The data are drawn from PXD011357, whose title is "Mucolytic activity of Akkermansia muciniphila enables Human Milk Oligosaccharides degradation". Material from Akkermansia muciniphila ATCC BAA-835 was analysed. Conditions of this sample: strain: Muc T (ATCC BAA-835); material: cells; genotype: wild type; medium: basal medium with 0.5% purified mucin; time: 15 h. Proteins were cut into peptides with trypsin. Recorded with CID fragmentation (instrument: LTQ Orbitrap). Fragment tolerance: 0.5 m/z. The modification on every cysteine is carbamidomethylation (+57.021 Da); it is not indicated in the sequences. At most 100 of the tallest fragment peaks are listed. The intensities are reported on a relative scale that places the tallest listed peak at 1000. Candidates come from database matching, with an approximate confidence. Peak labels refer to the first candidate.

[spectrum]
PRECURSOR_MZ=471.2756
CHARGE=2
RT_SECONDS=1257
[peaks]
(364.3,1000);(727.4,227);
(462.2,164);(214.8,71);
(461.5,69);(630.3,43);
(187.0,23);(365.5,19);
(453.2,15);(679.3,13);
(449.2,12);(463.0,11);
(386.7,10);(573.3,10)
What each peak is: 630.3 y6, 727.4 y7, 364.3 y7^2, 214.8 b2, 187.0 a2, 462.2 precursor-H2O^2
Sequence: LTPGGVELR (probable, 90%)
Modifications: none
Monoisotopic mass: 940.5342 Da
Share of listed intensity explained: 91%
Bonds covered: 2 of 8
Order taken from the database: L1-T2, G4-R9